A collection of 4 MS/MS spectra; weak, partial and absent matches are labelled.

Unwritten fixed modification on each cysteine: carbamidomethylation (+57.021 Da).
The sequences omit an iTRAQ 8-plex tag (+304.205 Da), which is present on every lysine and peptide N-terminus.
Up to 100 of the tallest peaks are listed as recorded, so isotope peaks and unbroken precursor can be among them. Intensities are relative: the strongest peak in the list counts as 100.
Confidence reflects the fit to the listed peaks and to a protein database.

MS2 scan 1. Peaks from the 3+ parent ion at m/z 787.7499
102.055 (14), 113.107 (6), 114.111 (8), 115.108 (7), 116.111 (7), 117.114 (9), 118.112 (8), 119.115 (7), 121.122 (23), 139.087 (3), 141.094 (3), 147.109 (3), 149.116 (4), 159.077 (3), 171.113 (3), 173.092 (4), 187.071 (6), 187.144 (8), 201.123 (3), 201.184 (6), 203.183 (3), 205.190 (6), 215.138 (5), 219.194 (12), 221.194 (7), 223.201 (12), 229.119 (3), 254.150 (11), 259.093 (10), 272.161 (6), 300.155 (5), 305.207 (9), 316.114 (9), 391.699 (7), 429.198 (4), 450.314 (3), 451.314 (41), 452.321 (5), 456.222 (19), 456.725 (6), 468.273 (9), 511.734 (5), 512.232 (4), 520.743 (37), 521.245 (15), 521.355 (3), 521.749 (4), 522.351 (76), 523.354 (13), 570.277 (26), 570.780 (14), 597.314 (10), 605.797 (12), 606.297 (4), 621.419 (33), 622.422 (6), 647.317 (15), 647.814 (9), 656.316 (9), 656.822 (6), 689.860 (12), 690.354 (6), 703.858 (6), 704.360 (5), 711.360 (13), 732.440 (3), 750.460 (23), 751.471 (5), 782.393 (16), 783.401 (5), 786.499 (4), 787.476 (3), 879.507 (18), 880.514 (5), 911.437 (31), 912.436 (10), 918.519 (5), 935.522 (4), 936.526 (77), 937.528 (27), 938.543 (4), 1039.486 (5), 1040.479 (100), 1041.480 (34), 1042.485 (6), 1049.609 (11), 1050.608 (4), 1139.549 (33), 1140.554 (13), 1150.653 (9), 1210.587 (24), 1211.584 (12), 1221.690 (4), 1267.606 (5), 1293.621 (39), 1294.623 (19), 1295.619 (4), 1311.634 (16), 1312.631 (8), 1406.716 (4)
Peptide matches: {"YENAEEVATIGEEVAK with an M+1 precursor": "near certain"}
Monoisotopic mass: 2359.2368 Da | Intensity explained: 74% | Protein match: 3-isopropylmalate dehydratase (PTTT1_LOCUS3400, A0A8J9RZE3) | Species: Phaeodactylum tricornutum
Interpreted peaks:
1040.479,b6
936.526,y6
522.351,y2
451.314,y1
1293.621,b9-H2O
1041.480,b6 13C
1139.549,b7
621.419,y3
911.437,b5
937.528,y6 13C
1210.587,b8
750.460,y4
121.122,reporter
1294.623,b9-H2O 13C
879.507,y5
782.393,b4
1311.634,b9
102.055,imm E
1140.554,b7 13C
523.354,y2 13C
711.360,b3
1211.584,b8 13C
254.150,int(VAT-H2O)
1049.609,y7
597.314,b2
259.093,int(EE)
912.436,b5 13C
316.114,int(GEE)
1150.653,y8
468.273,b1
117.114,reporter
1312.631,b9 13C
118.112,reporter
187.144,int(TI-CO)
114.111,reporter
119.115,reporter
115.108,reporter
116.111,reporter
272.161,int(VAT)
187.071,int(GE)
622.422,y3 13C
1042.485,b6 13C2
113.107,reporter
300.155,int(EVA)
918.519,y6-H2O
783.401,b4 13C
452.321,y1 13C
880.514,y5 13C
215.138,int(TI)
1050.608,y7 13C
1406.716,b10-H2O
1295.619,b9-H2O 13C2
173.092,int(AT)
429.198,int(AEEV)
1221.690,y9
171.113,int(VA)
159.077,int(GE-CO)
229.119,int(EV)
201.123,int(EV-CO)
732.440,y4-H2O

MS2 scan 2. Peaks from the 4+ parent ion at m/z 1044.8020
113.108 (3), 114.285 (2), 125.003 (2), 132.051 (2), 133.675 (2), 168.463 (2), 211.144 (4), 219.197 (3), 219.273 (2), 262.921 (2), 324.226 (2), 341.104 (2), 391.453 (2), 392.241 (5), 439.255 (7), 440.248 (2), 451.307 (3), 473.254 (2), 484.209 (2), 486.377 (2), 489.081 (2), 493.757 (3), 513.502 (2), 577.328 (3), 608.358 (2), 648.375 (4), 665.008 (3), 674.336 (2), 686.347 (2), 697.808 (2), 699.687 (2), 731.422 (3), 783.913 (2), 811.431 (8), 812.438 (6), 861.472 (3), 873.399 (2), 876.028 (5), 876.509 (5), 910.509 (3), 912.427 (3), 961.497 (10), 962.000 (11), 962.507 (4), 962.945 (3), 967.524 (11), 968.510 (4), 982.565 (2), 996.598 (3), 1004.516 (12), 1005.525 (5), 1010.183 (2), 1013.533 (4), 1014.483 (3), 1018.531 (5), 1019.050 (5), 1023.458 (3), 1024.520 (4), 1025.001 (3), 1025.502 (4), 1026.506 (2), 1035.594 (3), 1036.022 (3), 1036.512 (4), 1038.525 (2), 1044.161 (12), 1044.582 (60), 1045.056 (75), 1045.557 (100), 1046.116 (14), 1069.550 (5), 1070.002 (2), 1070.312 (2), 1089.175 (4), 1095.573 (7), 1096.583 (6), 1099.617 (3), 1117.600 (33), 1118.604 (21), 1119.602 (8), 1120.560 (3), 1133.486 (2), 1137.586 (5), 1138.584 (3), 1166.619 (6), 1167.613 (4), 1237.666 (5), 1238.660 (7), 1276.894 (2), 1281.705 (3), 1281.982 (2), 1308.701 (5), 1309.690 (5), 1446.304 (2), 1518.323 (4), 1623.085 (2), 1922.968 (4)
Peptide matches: {"SPEIESGIPLLDADGNDILPGATSSIAAAQGVYATTLSR with an M+1 precursor": "likely", "SPEIESGIPLLDADGN[Deamidated]DILPGATSSIAAAQGVYATTLSR": "long shot"}
Protein match: Sidoreflexin (PTTT1_LOCUS8710, A0A8J9SXF3) | Species: Phaeodactylum tricornutum
Interpreted peaks for the leading candidate:
1117.600,b8
1118.604,b8 13C
1004.516,b7
962.000,y20++ 13C
967.524,y9
961.497,y20++
811.431,y7
1119.602,b8 13C2
1095.573,y10
1238.660,y12 13C
439.255,int(PLLD)
1096.583,y10 13C
812.438,y7 13C
1166.619,y11
1237.666,y12
1005.525,b7 13C
392.241,b1
1308.701,y13
648.375,y6
1167.613,y11 13C
962.507,y20++ 13C2
731.422,b4
910.509,y8
577.328,y5
113.108,reporter
324.226,int(IPL)

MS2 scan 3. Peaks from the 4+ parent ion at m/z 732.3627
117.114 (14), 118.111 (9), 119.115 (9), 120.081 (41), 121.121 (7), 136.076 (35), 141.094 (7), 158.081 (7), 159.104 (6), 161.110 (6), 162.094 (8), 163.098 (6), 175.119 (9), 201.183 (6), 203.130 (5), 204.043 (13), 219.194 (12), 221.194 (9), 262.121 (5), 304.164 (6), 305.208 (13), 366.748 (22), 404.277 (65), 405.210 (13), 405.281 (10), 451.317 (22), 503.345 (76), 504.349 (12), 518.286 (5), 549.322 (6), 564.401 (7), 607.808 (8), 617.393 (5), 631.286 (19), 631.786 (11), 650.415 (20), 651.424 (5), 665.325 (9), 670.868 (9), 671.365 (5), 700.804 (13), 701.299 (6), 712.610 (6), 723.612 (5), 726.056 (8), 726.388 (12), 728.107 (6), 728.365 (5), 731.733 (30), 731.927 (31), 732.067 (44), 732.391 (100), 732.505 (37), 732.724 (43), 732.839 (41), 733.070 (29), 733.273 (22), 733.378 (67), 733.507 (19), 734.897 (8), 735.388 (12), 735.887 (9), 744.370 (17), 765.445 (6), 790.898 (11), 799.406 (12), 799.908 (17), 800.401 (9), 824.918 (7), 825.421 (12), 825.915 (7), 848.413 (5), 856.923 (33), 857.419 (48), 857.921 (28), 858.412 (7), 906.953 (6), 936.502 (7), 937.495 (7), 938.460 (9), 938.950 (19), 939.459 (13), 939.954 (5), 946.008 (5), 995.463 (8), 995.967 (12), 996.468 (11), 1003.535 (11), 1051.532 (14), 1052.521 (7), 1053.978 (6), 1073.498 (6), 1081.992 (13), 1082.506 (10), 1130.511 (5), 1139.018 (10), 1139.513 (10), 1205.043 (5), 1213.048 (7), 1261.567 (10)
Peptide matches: {"VVFNGDN[Deamidated]YDEENQKM[Oxidation]LTER": "likely", "VVFN[Deamidated]GDNYDEENQKM[Oxidation]LTER": "long shot"}
Protein match: GLNA, glutamine synthase (GLNA, B7G6Q6) | Species: Phaeodactylum tricornutum
Interpreted peaks for the leading candidate:
503.345,b2
404.277,b1
857.419,y11++ 13C
136.076,imm Y
856.923,y11++
857.921,y11++ 13C2
650.415,b3
799.908,y10++ 13C
1051.532,b7
117.114,reporter
1081.992,y15++
405.210,y3
799.406,y10++
825.421,y11-CH4SO++ 13C
995.967,y13++
504.349,b2 13C
996.468,y13++ 13C
790.898,y10-NH3++
405.281,b1 13C
1139.513,y16++ 13C
1139.018,y16++
119.115,reporter
938.460,y12++
175.119,y1
665.325,y5
118.111,reporter
734.897,y9++
824.918,y11-CH4SO++
121.121,reporter
936.502,b6
304.164,y2
549.322,y6++
1073.498,y15-NH3++
728.107,p-NH3++++
518.286,y4
651.424,b3 13C
1130.511,y16-NH3++

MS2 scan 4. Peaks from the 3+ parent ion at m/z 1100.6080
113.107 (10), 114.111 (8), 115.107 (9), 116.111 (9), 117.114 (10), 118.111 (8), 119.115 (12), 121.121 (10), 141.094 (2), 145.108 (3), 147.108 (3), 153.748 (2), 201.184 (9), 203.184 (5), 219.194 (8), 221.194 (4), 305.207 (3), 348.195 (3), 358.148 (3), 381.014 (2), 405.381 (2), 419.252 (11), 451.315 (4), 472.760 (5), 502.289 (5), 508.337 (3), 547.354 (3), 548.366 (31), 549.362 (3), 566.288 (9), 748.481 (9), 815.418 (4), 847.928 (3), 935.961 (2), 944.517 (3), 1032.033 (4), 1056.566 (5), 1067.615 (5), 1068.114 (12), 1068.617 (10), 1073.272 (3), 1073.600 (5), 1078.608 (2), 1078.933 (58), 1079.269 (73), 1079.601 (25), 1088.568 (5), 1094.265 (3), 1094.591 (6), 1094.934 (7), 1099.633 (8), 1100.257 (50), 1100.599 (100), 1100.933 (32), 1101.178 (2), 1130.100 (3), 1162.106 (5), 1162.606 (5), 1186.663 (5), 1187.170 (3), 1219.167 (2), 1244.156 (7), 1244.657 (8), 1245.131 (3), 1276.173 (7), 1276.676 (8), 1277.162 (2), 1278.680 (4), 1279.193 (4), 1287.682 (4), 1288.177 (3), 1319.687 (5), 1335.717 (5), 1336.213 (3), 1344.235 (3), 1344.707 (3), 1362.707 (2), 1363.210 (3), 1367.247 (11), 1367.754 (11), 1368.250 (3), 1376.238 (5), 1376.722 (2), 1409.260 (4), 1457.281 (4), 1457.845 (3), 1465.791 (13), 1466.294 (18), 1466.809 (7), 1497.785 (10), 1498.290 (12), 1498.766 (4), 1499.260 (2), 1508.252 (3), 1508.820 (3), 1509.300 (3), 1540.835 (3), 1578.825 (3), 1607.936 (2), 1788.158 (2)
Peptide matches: {"NM[Oxidation]PYTGVIERPDLQQIFLDSLPK with an M+1 precursor": "near certain"}
Monoisotopic mass: 3297.7893 Da | Intensity explained: 46% | Protein match: Zeaxanthin epoxidase (ZEP3, B7FUR7) | Species: Phaeodactylum tricornutum
Interpreted peaks:
1079.269,p-CH4SO+++ 13C
1078.933,p-CH4SO+++
548.366,y2
1079.601,p-CH4SO+++ 13C2
119.115,reporter
419.252,b1
1367.754,y21++ 13C
1367.247,y21++
117.114,reporter
113.107,reporter
121.121,reporter
566.288,b2
115.107,reporter
116.111,reporter
748.481,y4
114.111,reporter
118.111,reporter
1276.676,b19++ 13C
1094.934,p-H2O+++ 13C2
1276.173,b19++
1094.591,p-H2O+++ 13C
1376.238,b21++
1186.663,y18++
1162.606,b17++ 13C
502.289,b2-CH4SO
1319.687,b20++
1088.568,b16++
1162.106,b17++
451.315,y1
1032.033,b15++
1094.265,p-H2O+++
1187.170,y18++ 13C
1368.250,y21++ 13C2
1578.825,b11

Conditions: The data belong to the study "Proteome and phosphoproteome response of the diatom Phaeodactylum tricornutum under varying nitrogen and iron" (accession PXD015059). The sample under study is from Phaeodactylum tricornutum. The protein sample was treated with trypsin for digestion. Spectrometer: LTQ Orbitrap Velos.